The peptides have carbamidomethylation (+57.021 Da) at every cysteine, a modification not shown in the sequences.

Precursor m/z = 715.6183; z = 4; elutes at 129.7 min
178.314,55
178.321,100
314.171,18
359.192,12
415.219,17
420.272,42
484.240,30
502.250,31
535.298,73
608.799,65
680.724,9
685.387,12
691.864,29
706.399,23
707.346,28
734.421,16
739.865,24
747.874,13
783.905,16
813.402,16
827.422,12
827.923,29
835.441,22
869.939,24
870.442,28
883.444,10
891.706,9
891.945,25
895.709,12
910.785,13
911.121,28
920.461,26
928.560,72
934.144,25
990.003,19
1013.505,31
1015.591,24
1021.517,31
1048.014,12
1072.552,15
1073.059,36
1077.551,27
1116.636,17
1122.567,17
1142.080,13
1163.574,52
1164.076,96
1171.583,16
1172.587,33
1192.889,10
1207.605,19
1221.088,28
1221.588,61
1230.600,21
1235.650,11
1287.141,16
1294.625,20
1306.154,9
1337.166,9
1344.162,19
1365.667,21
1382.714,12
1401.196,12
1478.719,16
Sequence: RVFDDGKWTLFSPSEVPDLHDLTGK (very likely)
Modified residues: none
Molecular formula: C130H195N33O40
Calculated mass: 2858.4239 Da
Intensity explained: 56%
Cleavages seen: 17 of 24
Measured neutral mass: 2858.444 Da
Order not shown by the fragments: V2-F3, D5-G6, S12-P13, V16-P17, D18-H20, L22-T23
Peak labels:
b20++	1164.076
c4	535.298
b21++	1221.588
z21++	1163.574
c3	420.272
c20++	1172.587
c8	1021.517
z18++	1013.505
c11++	691.864
z16++ iso1	870.442
c6	707.346
z22++	1221.088
c24+++ iso1	911.121
z19++	1077.551
z17++	920.461
c15++	891.945
z14++	739.865
z16++	869.939
c7	835.441
c24++	1365.667
c17++	990.003
z24++	1344.162
z11	1207.605
c9	1122.567
z15++	813.402
z14	1478.719
y21++	1171.583
c13++	783.905
y14++	747.874
c24+++	910.785
c11	1382.714
c14++	827.422
c10	1235.650
c23++	1337.166

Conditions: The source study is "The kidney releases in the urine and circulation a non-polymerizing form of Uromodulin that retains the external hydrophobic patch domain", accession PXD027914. Recorded for this sample: organism: Homo sapiens; method: Orbitrap Fusion Lumos, trypsin digest, EThcD. The protein sample was treated with trypsin for digestion. How were the ions fragmented? By EThcD.